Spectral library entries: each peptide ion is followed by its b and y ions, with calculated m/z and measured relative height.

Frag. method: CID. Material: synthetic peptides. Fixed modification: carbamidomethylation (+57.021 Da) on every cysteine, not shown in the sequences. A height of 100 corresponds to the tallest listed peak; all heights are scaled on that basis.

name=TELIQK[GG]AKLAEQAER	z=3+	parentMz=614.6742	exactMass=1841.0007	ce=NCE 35
m/z & norm. int. [%] & label \\
231.098 & 22 & b2+ \\
252.132 & 1 & y4++ \\
304.162 & 2 & y2+ \\
344.182 & 19 & b3+ \\
375.199 & 3 & y3+ \\
408.714 & 2 & y7++ \\
457.266 & 8 & b4+ \\
472.762 & 8 & y8++ \\
503.257 & 10 & y4+ \\
508.280 & 11 & y9++ \\
513.801 & 9 & b8++ \\
570.343 & 21 & b9++ \\
585.324 & 3 & b5+ \\
605.861 & 7 & b10++ \\
629.349 & 17 & y10++ \\
632.300 & 14 & y5+ \\
670.383 & 6 & b11++ \\
693.378 & 33 & y11++ \\
703.337 & 20 & y6+ \\
734.412 & 3 & b12++ \\
749.920 & 46 & y12++ \\
769.930 & 3 & b13++ \\
806.462 & 100 & y13++ \\
816.421 & 21 & y7+ \\
827.462 & 3 & b6+ \\
834.452 & 2 & b14++ \\
870.984 & 2 & y14++ \\
898.499 & 10 & b7+ \\
1026.594 & 1 & b8+ \\

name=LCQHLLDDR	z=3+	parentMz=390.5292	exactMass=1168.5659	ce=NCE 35
m/z & norm. int. [%] & label \\
175.119 & 8 & y1+ \\
270.123 & 5 & b4++ \\
274.122 & 14 & b2+ \\
290.146 & 25 & y2+ \\
316.174 & 7 & y5++ \\
326.665 & 14 & b5++ \\
383.207 & 2 & b6++ \\
384.704 & 18 & y6++ \\
405.173 & 12 & y3+ \\
440.721 & 33 & b7++ \\
448.733 & 26 & y7++ \\
498.234 & 6 & b8++ \\
518.257 & 21 & y4+ \\
528.748 & 100 & y8++ \\
539.240 & 17 & b4+ \\
631.341 & 5 & y5+ \\
652.324 & 3 & b5+ \\
768.400 & 4 & y6+ \\

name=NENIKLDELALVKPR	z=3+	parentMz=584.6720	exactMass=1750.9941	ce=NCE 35
m/z & norm. int. [%] & label \\
175.119 & 2 & y1+ \\
200.637 & 2 & y3++ \\
244.093 & 16 & b2+ \\
250.171 & 4 & y4++ \\
272.172 & 17 & y2+ \\
306.713 & 19 & y5++ \\
342.232 & 21 & y6++ \\
356.703 & 2 & b6++ \\
358.136 & 16 & b3+ \\
398.774 & 21 & y7++ \\
400.267 & 52 & y3+ \\
414.217 & 2 & b7++ \\
463.295 & 14 & y8++ \\
471.220 & 17 & b4+ \\
478.738 & 4 & b8++ \\
499.335 & 100 & y4+ \\
520.809 & 26 & y9++ \\
535.280 & 20 & b9++ \\
570.798 & 19 & b10++ \\
577.351 & 32 & y10++ \\
599.315 & 10 & b5+ \\
612.419 & 66 & y5+ \\
627.340 & 6 & b11++ \\
641.398 & 82 & y11++ \\
676.875 & 2 & b12++ \\
683.456 & 51 & y6+ \\
697.940 & 36 & y12++ \\
712.399 & 6 & b6+ \\
740.922 & 1 & b13++ \\
754.962 & 95 & y13++ \\
789.448 & 4 & b14++ \\
796.540 & 5 & y7+ \\
819.483 & 8 & y14++ \\
827.426 & 10 & b7+ \\
925.583 & 4 & y8+ \\
956.468 & 25 & b8+ \\
1040.610 & 3 & y9+ \\
1069.552 & 7 & b9+ \\
1140.589 & 18 & b10+ \\
1153.694 & 2 & y10+ \\
1253.674 & 5 & b11+ \\
1352.742 & 2 & b12+ \\